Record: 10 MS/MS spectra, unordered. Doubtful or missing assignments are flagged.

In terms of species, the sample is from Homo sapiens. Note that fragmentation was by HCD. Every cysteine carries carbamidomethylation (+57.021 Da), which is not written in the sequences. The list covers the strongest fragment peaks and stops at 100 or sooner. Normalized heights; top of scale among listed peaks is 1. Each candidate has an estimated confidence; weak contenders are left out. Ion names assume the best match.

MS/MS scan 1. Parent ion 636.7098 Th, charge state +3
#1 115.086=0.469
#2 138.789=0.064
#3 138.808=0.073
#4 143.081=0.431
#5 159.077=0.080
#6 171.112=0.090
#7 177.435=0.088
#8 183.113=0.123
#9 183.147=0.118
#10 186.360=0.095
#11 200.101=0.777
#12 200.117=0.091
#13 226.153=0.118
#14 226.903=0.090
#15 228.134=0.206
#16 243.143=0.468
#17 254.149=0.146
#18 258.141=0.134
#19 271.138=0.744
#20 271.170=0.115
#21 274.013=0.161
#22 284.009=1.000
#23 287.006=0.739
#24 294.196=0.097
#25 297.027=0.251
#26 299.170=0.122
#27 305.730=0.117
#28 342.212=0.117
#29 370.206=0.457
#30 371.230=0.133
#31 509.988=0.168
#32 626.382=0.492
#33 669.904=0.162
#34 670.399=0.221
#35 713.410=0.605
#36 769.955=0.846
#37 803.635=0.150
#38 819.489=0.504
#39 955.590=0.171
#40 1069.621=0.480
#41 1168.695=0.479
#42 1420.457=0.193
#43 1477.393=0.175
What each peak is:
m/z 769.955: y15^2
m/z 200.101: b3
m/z 271.138: b4
m/z 713.410: y14^2
m/z 819.489: y16^2
m/z 626.382: y6
m/z 1069.621: y10
m/z 1168.695: y11
m/z 115.086: a2
m/z 243.143: a4
m/z 370.206: b5
m/z 143.081: b2
m/z 228.134: GAV internal
m/z 669.904: y13^2
m/z 258.141: SAV internal
m/z 299.170: AGAV internal
m/z 226.153: KP internal
m/z 342.212: a5
m/z 171.112: AV internal
m/z 159.077: SA internal
Sequence: AAGAVISAVVDSIKPKPITA (prob. 0.90)

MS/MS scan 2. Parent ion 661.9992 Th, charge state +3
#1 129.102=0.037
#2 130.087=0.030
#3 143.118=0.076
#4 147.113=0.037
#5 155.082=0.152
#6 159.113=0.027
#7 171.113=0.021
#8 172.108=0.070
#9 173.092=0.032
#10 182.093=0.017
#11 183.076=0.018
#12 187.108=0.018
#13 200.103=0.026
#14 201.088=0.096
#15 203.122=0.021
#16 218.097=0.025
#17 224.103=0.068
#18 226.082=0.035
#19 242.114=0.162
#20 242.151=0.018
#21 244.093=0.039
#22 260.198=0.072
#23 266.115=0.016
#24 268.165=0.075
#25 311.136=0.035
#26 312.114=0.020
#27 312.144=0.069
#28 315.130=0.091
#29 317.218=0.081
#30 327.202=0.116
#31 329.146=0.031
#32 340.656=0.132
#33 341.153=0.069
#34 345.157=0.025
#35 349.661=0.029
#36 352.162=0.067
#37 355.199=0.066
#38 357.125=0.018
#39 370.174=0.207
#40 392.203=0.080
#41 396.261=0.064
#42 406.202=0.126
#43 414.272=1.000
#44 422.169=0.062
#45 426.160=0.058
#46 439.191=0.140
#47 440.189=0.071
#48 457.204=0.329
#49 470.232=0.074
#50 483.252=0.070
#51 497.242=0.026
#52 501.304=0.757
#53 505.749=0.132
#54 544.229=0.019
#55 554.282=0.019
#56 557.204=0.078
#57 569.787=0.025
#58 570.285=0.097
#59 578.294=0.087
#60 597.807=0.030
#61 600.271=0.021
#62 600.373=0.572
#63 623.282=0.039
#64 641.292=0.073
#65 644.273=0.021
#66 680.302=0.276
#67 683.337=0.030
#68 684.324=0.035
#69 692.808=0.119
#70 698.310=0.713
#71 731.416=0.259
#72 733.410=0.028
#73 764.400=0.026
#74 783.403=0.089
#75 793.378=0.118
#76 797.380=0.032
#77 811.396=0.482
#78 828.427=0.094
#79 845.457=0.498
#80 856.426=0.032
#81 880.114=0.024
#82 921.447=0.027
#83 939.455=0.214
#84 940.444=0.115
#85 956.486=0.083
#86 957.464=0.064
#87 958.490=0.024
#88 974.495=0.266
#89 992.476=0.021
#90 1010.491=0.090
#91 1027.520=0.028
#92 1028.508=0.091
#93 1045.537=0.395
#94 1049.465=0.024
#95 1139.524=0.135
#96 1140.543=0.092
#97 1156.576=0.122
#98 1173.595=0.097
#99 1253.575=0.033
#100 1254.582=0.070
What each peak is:
m/z 414.272: y4
m/z 501.304: y5
m/z 698.310: b8
m/z 600.373: y6
m/z 845.457: y8
m/z 811.396: b9
m/z 1045.537: y10
m/z 457.204: b5
m/z 680.302: b8-H2O
m/z 974.495: y9
m/z 731.416: y7
m/z 939.455: b10
m/z 370.174: b4
m/z 242.114: b3
m/z 155.082: b2
m/z 439.191: b5-H2O
m/z 1139.524: b12
m/z 1156.576: y11-NH3
m/z 793.378: b9-H2O
m/z 1173.595: y11
m/z 201.088: AE internal
m/z 828.427: y8-NH3
m/z 315.130: AEN internal
m/z 1028.508: y10-NH3
m/z 1010.491: b11
m/z 783.403: a9
m/z 578.294: y11-H2O^2
m/z 956.486: y9-H2O
m/z 317.218: y3
m/z 143.118: GI-CO internal
m/z 268.165: PGL internal
m/z 641.292: b7
m/z 260.198: y2
m/z 172.108: QA-CO internal
m/z 224.103: b3-H2O
m/z 352.162: b4-H2O
m/z 355.199: PSGI internal
m/z 396.261: y4-H2O
m/z 957.464: y9-NH3
m/z 244.093: EN internal
m/z 623.282: b7-H2O
m/z 129.102: y1-H2O
m/z 147.113: y1
m/z 226.082: EN-H2O internal
m/z 311.136: QAE-H2O internal
m/z 1253.575: b13
m/z 173.092: AE-CO internal
m/z 329.146: QAE internal
m/z 130.087: y1-NH3
m/z 1027.520: y10-H2O
m/z 159.113: y3^2
m/z 921.447: b10-H2O
m/z 200.103: QA internal
m/z 764.400: y15^2
m/z 345.157: NMV internal
m/z 992.476: b11-H2O
m/z 171.113: GI internal
m/z 242.151: y5-H2O^2
m/z 187.108: VS internal
m/z 183.076: AE-H2O internal
Sequence: PGSQSPSGIQAENMVSPGLK (prob. 0.99)

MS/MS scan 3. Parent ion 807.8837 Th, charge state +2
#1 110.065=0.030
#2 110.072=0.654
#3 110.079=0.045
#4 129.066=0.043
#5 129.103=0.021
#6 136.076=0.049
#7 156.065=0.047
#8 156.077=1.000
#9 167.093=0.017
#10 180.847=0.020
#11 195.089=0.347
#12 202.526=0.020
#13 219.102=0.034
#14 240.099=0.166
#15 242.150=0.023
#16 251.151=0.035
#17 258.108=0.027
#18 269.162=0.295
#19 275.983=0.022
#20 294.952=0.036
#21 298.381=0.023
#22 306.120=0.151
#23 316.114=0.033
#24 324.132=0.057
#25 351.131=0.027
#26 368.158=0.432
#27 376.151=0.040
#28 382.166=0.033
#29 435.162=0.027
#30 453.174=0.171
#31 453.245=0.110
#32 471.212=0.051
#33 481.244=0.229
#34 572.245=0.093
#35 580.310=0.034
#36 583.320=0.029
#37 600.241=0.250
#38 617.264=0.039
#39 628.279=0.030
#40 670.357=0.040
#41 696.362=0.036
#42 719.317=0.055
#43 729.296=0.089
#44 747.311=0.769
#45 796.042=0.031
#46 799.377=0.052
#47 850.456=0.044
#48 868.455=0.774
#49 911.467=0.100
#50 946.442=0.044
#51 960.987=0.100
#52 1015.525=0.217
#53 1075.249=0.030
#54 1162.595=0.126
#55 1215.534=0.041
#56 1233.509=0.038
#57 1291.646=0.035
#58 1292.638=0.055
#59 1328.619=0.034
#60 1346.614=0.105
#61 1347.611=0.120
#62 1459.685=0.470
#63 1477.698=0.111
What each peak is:
m/z 156.077: y1
m/z 868.455: y8
m/z 747.311: b6
m/z 110.072: immonium H
m/z 1459.685: b13
m/z 195.089: b2
m/z 269.162: y2
m/z 600.241: b5
m/z 1015.525: y9
m/z 453.174: b4
m/z 306.120: b3-H2O
m/z 1162.595: y10
m/z 1347.611: b12 M+1
m/z 1477.698: y13
m/z 1346.614: b12
m/z 572.245: a5
m/z 729.296: b6-H2O
m/z 324.132: b3
m/z 719.317: a6
m/z 1292.638: y11 M+1
m/z 799.377: parent-NH3^2
m/z 670.357: y6
m/z 617.264: b11^2
m/z 1233.509: b11
m/z 1291.646: y11
m/z 251.151: y2-H2O
m/z 316.114: GEE internal
m/z 583.320: y5
m/z 435.162: b4-H2O
m/z 167.093: a2
Sequence: HGEEFFPTSNSLLH (prob. 0.99)

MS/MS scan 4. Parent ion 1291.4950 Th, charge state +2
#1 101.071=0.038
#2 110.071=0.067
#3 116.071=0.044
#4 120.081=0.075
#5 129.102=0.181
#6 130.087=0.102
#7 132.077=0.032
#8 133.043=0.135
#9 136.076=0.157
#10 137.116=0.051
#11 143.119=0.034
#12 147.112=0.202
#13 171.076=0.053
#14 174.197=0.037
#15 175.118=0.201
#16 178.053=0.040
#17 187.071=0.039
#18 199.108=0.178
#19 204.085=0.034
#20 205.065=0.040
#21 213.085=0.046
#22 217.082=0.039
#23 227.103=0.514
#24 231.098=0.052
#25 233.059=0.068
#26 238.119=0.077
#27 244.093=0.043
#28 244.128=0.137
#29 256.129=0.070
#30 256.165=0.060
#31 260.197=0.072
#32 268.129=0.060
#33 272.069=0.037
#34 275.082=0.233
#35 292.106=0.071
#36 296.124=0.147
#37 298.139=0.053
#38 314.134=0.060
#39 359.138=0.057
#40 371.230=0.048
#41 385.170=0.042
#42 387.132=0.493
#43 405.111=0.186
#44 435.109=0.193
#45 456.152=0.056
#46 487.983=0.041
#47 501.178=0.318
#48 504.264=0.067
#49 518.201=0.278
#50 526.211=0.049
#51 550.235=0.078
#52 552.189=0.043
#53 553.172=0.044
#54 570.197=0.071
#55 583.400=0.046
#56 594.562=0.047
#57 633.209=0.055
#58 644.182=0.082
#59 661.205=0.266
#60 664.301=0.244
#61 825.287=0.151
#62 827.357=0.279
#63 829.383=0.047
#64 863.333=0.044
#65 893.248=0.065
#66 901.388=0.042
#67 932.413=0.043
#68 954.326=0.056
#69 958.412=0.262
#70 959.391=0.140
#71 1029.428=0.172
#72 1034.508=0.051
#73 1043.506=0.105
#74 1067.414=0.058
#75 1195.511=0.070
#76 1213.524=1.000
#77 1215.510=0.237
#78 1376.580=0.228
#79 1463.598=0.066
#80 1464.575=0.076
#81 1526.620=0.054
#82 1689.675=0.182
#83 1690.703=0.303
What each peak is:
m/z 1213.524: y10
m/z 387.132: PEC internal
m/z 827.357: y6
m/z 958.412: y7
m/z 664.301: y5
m/z 1376.580: y11
m/z 147.112: y1
m/z 129.102: y1-H2O
m/z 1029.428: y8
m/z 136.076: immonium Y
m/z 296.124: PES-H2O internal
m/z 133.043: a1
m/z 130.087: y1-NH3
m/z 550.235: PSAMY internal
m/z 238.119: PSA-H2O internal
m/z 260.197: y2
m/z 256.129: PSA internal
m/z 1195.511: y10-H2O
m/z 504.264: y4
m/z 1463.598: y12
m/z 893.248: b7
m/z 314.134: PES internal
m/z 298.139: APE internal
m/z 371.230: y3-H2O
Sequence: CAPECN[+0.9840]CPESYPSAMYCDELK (prob. 0.95)

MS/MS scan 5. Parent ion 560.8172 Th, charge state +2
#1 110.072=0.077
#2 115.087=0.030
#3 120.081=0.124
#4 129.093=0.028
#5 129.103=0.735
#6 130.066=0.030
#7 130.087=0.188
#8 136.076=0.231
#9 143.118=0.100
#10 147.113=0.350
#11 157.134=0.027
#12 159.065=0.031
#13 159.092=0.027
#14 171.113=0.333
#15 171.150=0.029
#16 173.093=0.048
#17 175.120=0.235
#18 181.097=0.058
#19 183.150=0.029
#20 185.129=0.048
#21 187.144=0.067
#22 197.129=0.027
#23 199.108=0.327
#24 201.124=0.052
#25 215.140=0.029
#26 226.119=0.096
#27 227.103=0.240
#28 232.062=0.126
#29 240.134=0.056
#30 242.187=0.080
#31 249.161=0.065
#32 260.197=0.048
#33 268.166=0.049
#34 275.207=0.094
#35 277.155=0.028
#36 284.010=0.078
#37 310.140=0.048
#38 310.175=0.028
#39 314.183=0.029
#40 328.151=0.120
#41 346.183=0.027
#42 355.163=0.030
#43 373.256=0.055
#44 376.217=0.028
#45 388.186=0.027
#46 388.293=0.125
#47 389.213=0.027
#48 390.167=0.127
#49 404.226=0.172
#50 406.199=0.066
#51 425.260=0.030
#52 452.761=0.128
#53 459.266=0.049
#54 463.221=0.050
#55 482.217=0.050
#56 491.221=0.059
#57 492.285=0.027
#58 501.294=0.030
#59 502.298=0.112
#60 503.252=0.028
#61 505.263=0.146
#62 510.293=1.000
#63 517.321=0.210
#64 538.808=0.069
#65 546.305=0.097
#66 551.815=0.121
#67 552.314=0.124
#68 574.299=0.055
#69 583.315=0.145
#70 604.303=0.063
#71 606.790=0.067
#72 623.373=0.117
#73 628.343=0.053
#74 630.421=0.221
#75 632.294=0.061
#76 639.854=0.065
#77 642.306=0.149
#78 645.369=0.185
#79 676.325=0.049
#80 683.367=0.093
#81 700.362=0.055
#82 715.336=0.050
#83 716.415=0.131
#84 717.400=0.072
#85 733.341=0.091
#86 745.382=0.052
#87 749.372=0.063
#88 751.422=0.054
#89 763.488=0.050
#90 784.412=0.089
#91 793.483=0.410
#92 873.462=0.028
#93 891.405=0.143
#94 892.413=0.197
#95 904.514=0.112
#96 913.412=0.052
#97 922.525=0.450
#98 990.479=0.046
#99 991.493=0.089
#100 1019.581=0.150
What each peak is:
m/z 510.293: y8^2
m/z 129.103: y1-H2O
m/z 922.525: y7
m/z 793.483: y6
m/z 147.113: y1
m/z 171.113: a2
m/z 199.108: b2
m/z 227.103: PE internal
m/z 136.076: immonium Y
m/z 630.421: y5
m/z 130.087: y1-NH3
m/z 1019.581: y8
m/z 452.761: y7-H2O^2
m/z 390.167: PEY internal
m/z 388.293: y3
m/z 552.314: parent-H2O^2 M+1
m/z 551.815: parent-H2O^2
m/z 328.151: b3
m/z 904.514: y7-H2O
m/z 275.207: y2
m/z 733.341: b6
m/z 242.187: LK internal
m/z 406.199: EYL internal
m/z 249.161: YL-CO internal
m/z 604.303: b5
m/z 632.294: PEYLE internal
m/z 181.097: b2-H2O
m/z 745.382: PEYLEL internal
m/z 715.336: b6-H2O
m/z 310.140: b3-H2O
m/z 501.294: y8-H2O^2
m/z 277.155: YL internal
m/z 503.252: PEYL internal
m/z 388.186: EYL-H2O internal
Sequence: TPEYLELKK (prob. 0.99)

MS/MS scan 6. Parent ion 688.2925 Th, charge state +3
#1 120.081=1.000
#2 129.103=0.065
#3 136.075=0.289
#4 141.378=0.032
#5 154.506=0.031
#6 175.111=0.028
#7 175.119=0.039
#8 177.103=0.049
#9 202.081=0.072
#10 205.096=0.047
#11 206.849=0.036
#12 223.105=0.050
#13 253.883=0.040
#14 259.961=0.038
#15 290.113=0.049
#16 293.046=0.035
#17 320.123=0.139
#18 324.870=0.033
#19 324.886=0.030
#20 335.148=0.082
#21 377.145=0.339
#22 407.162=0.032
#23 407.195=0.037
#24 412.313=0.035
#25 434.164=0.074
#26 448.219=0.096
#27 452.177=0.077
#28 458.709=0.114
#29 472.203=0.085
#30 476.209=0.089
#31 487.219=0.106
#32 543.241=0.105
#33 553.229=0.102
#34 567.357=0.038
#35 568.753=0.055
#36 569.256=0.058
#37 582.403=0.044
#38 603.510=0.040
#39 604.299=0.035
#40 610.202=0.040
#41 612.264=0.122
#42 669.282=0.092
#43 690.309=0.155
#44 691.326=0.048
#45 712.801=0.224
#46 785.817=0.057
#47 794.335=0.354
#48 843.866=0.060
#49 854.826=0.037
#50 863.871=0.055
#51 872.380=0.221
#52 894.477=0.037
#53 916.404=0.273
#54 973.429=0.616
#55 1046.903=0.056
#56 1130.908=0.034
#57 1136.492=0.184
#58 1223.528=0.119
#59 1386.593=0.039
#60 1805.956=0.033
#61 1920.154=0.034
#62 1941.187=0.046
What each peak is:
m/z 120.081: immonium F
m/z 973.429: y8
m/z 794.335: y13^2
m/z 377.145: b4
m/z 136.075: immonium Y
m/z 916.404: y7
m/z 712.801: y12^2
m/z 872.380: y15^2
m/z 1136.492: y9
m/z 690.309: y5
m/z 320.123: b3
m/z 612.264: y10^2
m/z 1223.528: y10
m/z 458.709: y7^2
m/z 487.219: y8^2
m/z 543.241: y4
m/z 448.219: a5
m/z 669.282: y11^2
m/z 476.209: b5
m/z 472.203: y3
m/z 335.148: y2
m/z 452.177: YSNS internal
m/z 202.081: SN internal
m/z 843.866: y14^2
m/z 569.256: y9^2 M+1
m/z 785.817: y13-NH3^2
m/z 863.871: y15-NH3^2
m/z 568.753: y9^2
m/z 177.103: GF-CO internal
m/z 205.096: GF internal
m/z 175.119: y1
Sequence: DGFGVYSNSYGPEFAHCR (prob. 0.99)

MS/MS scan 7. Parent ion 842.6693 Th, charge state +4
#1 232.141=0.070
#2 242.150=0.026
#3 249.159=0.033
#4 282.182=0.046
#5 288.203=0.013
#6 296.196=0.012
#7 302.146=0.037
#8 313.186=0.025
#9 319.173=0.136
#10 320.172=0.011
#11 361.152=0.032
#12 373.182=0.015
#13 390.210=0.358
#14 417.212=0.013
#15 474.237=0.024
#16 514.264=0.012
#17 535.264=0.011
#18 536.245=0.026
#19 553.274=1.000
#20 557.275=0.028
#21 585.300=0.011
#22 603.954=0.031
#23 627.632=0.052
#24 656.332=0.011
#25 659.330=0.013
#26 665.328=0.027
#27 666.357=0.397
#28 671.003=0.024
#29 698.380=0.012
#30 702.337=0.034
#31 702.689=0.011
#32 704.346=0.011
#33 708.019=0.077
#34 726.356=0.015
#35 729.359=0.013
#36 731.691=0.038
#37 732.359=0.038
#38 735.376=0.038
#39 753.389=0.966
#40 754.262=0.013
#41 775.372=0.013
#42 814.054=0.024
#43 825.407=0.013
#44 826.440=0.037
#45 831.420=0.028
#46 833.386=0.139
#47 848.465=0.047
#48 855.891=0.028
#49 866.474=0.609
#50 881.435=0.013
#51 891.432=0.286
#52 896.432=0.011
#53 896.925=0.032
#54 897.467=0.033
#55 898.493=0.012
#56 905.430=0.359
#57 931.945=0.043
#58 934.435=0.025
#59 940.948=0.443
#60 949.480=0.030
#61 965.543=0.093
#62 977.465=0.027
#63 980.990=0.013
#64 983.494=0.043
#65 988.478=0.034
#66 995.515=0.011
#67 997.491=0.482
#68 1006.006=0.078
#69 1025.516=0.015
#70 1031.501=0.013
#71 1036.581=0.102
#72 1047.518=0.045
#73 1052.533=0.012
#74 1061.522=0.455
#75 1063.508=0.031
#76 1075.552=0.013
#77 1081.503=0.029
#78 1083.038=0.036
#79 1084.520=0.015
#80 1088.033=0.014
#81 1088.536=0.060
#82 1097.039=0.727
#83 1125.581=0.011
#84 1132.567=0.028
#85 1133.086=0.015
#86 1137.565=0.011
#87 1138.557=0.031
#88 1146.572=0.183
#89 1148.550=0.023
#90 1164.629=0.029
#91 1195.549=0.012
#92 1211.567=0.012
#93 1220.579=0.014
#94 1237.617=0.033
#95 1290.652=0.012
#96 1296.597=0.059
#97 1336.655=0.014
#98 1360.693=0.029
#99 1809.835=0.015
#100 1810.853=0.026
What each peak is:
m/z 553.274: y5
m/z 753.389: y7
m/z 866.474: y8
m/z 666.357: y6
m/z 390.210: y4
m/z 319.173: y3
m/z 1036.581: y10
m/z 965.543: y9
m/z 232.141: y2
m/z 848.465: y8-H2O
m/z 735.376: y7-H2O
m/z 302.146: y3-NH3
m/z 361.152: MTQ internal
m/z 1164.629: y11
m/z 536.245: y5-NH3
m/z 242.150: QI internal
m/z 313.186: AIQ internal
m/z 474.237: MTQI internal
m/z 373.182: y4-NH3
m/z 535.264: y5-H2O
m/z 896.432: b7
Sequence: KMTQIM[+15.9949]FEAFNTPAMYVAIQAVLSLYASGR (prob. 0.60) or KM[+15.9949]TQIMFEAFNTPAMYVAIQAVLSLYASGR (prob. 0.20) or KMTQIMFEAFNTPAM[+15.9949]YVAIQAVLSLYASGR (prob. 0.05)

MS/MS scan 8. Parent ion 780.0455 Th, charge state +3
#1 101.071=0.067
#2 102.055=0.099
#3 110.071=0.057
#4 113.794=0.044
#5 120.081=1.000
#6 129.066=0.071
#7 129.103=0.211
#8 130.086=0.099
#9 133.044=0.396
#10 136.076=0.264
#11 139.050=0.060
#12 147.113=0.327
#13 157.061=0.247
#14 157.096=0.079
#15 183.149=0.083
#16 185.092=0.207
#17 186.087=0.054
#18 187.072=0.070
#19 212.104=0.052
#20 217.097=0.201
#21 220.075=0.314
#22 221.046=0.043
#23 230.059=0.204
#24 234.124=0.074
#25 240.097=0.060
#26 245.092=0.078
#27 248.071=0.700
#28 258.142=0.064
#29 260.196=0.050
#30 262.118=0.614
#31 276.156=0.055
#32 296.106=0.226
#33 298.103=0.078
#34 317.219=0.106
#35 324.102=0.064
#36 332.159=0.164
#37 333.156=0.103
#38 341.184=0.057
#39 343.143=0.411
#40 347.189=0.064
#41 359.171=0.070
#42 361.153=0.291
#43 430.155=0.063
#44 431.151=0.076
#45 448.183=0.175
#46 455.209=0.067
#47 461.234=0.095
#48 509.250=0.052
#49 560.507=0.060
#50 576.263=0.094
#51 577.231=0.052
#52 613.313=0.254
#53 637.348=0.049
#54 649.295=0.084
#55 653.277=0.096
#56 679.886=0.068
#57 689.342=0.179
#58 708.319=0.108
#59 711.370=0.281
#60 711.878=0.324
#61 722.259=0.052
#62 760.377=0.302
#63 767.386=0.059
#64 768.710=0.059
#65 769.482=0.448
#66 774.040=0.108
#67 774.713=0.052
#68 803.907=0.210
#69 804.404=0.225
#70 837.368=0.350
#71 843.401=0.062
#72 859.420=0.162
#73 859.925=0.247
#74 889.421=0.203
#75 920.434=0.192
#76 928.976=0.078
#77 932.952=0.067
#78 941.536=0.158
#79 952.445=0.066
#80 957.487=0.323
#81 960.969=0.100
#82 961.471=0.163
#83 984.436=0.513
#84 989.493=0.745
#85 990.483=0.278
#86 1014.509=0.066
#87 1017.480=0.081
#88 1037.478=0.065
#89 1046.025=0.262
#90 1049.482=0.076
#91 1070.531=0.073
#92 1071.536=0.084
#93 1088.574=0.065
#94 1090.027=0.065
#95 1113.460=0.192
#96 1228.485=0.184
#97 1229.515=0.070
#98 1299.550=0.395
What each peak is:
m/z 989.493: y19^2
m/z 248.071: b2
m/z 769.482: y7
m/z 343.143: b3-H2O
m/z 133.044: a1
m/z 147.113: y1
m/z 711.878: y13^2 M+1
m/z 957.487: y19-CH4SO^2
m/z 220.075: a2
m/z 361.153: b3
m/z 711.370: y13^2
m/z 1046.025: y20^2
m/z 613.313: y11^2
m/z 859.925: y16-NH3^2 M+1
m/z 804.404: y15^2 M+1
m/z 129.103: y1-H2O
m/z 803.907: y15^2
m/z 230.059: b2-H2O
m/z 961.471: y18^2 M+1
m/z 859.420: y16-NH3^2
m/z 941.536: y9
m/z 774.040: parent-H2O^3
m/z 317.219: y3
m/z 333.156: a3
m/z 960.969: y18^2
m/z 102.055: immonium E
m/z 130.086: y1-NH3
m/z 1071.536: y10-NH3
m/z 928.976: y18-CH4SO^2
m/z 101.071: immonium Q
m/z 455.209: DPEL internal
m/z 1088.574: y10
m/z 110.071: immonium H
m/z 260.196: y2
Sequence: CSLGGEQGQPVHM[+15.9949]GDPELLGIK (prob. 0.99)

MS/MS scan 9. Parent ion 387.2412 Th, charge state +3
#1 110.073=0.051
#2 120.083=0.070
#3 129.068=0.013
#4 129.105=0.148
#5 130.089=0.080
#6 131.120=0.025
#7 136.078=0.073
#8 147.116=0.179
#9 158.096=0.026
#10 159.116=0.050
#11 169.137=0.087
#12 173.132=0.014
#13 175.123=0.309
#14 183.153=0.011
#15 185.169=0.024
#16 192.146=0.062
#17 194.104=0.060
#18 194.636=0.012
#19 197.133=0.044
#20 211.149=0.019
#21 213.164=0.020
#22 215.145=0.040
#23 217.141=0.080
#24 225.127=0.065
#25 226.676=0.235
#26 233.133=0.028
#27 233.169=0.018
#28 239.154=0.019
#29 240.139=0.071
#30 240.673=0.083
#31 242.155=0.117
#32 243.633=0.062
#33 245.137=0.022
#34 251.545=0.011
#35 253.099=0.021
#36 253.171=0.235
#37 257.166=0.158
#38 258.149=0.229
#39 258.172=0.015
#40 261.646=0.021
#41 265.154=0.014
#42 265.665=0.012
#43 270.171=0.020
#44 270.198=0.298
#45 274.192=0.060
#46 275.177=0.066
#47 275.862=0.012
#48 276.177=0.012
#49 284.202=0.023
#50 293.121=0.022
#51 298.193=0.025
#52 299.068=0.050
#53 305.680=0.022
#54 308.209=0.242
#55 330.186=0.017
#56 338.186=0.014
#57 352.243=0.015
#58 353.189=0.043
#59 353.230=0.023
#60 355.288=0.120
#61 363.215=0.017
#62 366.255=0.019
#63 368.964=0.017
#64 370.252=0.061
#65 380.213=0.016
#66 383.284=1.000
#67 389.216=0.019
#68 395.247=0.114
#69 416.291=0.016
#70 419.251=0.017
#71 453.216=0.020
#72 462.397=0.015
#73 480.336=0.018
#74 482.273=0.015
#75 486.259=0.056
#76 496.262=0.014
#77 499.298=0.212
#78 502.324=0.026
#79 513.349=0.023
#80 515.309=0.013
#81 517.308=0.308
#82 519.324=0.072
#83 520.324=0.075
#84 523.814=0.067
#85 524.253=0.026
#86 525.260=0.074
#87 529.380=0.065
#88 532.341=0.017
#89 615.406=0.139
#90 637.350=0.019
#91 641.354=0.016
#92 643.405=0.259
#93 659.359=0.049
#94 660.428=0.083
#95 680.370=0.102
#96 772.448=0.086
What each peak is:
m/z 383.284: b3
m/z 270.198: b2
m/z 643.405: b5
m/z 253.171: b2-NH3
m/z 147.116: y1
m/z 129.105: y1-H2O
m/z 615.406: a5
m/z 355.288: a3
m/z 772.448: b6
m/z 240.673: b4^2
m/z 130.089: y1-NH3
m/z 136.078: immonium Y
m/z 192.146: b3^2
m/z 366.255: b3-NH3
m/z 480.336: b4
Sequence: LRLPYQ[+0.9840]IKK (prob. 0.95)

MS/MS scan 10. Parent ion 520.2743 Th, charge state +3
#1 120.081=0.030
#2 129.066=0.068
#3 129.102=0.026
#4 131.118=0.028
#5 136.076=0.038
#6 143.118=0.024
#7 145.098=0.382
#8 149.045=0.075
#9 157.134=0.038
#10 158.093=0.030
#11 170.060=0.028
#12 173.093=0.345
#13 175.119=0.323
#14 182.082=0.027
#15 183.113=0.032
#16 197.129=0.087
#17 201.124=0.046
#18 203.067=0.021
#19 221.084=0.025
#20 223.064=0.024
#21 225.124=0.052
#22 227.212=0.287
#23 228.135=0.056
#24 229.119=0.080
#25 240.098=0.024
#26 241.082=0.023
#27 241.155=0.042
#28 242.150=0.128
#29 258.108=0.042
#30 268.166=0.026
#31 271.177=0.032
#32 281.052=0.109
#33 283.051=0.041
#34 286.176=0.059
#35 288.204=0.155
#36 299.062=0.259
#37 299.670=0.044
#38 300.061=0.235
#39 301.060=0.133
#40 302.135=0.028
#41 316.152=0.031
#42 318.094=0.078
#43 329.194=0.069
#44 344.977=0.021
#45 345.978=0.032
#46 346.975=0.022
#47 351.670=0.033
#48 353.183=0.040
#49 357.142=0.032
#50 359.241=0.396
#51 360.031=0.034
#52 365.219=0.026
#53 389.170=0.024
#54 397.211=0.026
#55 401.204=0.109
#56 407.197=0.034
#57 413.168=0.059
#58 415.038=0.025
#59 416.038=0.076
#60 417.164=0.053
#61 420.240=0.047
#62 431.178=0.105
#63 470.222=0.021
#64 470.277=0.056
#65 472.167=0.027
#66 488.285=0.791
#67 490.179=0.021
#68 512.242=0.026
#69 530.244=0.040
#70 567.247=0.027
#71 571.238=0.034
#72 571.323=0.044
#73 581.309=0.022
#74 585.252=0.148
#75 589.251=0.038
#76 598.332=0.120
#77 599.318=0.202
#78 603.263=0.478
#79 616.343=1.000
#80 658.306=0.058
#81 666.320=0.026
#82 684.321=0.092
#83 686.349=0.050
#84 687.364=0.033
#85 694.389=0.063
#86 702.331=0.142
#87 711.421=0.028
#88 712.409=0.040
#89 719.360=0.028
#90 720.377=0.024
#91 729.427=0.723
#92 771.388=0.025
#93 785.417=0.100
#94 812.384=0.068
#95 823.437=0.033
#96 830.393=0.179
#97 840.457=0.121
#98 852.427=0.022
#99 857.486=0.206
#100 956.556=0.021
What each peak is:
m/z 616.343: y5
m/z 488.285: y4
m/z 729.427: y6
m/z 603.263: b6
m/z 359.241: y3
m/z 145.098: a2
m/z 173.093: b2
m/z 175.119: y1
m/z 857.486: y7
m/z 599.318: y5-NH3
m/z 830.393: b8
m/z 288.204: y2
m/z 585.252: b6-H2O
m/z 702.331: b7
m/z 242.150: QL internal
m/z 840.457: y7-NH3
m/z 598.332: y5-H2O
m/z 401.204: b4
m/z 431.178: LDSD internal
m/z 684.321: b7-H2O
m/z 229.119: LD internal
m/z 318.094: DSD internal
m/z 812.384: b8-H2O
m/z 286.176: b3
m/z 470.277: y4-H2O
m/z 228.135: VQ internal
m/z 417.164: DSDV internal
m/z 420.240: y7-H2O^2
m/z 201.124: LD-CO internal
m/z 299.670: y5-H2O^2
m/z 258.108: QE internal
m/z 271.177: y2-NH3
m/z 316.152: LDS internal
m/z 158.093: y1-NH3
m/z 302.135: SDV internal
m/z 711.421: y6-H2O
m/z 365.219: y6^2
m/z 268.166: b3-H2O
m/z 240.098: QE-H2O internal
m/z 720.377: y13-H2O^2
m/z 956.556: y8
m/z 203.067: DS internal
m/z 470.222: b5-H2O
Sequence: TALDSDVQLQEAIR (prob. 0.99)